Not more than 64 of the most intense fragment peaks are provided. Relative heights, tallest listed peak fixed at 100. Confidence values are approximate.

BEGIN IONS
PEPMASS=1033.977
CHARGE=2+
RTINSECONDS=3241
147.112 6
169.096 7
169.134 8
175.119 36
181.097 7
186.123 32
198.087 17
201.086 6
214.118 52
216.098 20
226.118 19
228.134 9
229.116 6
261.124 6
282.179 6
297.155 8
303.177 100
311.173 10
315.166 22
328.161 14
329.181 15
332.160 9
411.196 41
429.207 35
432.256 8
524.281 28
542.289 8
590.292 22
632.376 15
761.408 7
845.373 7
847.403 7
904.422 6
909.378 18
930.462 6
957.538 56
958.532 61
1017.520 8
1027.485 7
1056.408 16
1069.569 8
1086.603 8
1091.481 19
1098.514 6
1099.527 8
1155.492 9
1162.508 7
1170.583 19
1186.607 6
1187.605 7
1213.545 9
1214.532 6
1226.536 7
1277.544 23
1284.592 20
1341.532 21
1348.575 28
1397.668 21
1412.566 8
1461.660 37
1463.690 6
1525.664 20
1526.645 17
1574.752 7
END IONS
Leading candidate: NVNTILADAVM(ox)GM(ox)DTADQR
Match probability: 99%
Other contenders: none close
Calculated monoisotopic mass: 2065.9409 Da
Order not fixed by the main ion series: N1-V2, G12-D14, T15-D17
Marked peaks: 303.177 y2; 214.118 b2; 411.196 b4-18; 1461.660 y14-64; 175.119 y1; 429.207 b4; 186.123 a2; 524.281 b5-18; 1348.575 y13-64; 1277.544 y12-64; 590.292 y5; 315.166 int. VNT; 1341.532 y12; 1525.664 y14; 216.098 int. NT; 1091.481 y10-64; 909.378 y8; 198.087 int. NT-18; 1056.408 y9; 329.181 int. NTI; 328.161 b3; 311.173 int. NTI-18; 1155.492 y10; 297.155 int. VNT-18; 542.289 b5; 1412.566 y13; 1574.752 y15-64; 1226.536 y11; 845.373 y8-64; 1162.508 y11-64

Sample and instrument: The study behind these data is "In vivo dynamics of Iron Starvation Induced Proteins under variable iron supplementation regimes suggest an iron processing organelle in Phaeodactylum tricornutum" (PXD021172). The sample originates from Phaeodactylum tricornutum. The sample: material: cells. The protein sample was treated with trypsin for digestion. MS/MS acquired on Q Exactive Plus.